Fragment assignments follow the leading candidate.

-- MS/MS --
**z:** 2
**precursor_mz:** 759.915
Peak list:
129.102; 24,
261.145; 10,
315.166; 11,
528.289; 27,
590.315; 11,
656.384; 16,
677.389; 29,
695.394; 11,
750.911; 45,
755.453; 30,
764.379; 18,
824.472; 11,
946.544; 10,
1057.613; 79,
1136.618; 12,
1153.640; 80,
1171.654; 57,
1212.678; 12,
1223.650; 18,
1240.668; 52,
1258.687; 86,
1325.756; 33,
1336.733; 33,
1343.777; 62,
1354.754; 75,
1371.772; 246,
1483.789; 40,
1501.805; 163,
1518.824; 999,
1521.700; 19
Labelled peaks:
y2+	261.15
internal NSL	315.17
b4+	528.29
y5+	590.32
b5+	656.38
b12-H2O++	677.39
p-H2O++	750.91
b6+	755.45
y7+	764.38
b7-H2O+	824.47
b9+	1057.61
b10-H2O+	1153.64
b10+	1171.65
b11-H2O+	1240.67
b11+	1258.69
a12+	1343.78
b12-NH3+	1354.75
b12+	1371.77
p+	1518.82
Possible peptides:
#1 KQRDKVSSKNSLE (confident)
Elemental formula: C62H111N21O23
Intensity explained: 84%
Backbone bonds with an ion: 8 of 12
Taxon: Homo sapiens
Observed mass: 1517.815 Da

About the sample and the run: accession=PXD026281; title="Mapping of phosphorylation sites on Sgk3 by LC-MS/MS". Source species: Homo sapiens. Experimental condition: strain: HEK 293T cells (expression host); material: purified recombinant Sgk3 protein; extract: GluC digest. Proteolysis was carried out with Glu-C. Data were collected on Q Exactive. Fragment peaks have been charge-reduced to 1+ wherever their charge could be determined.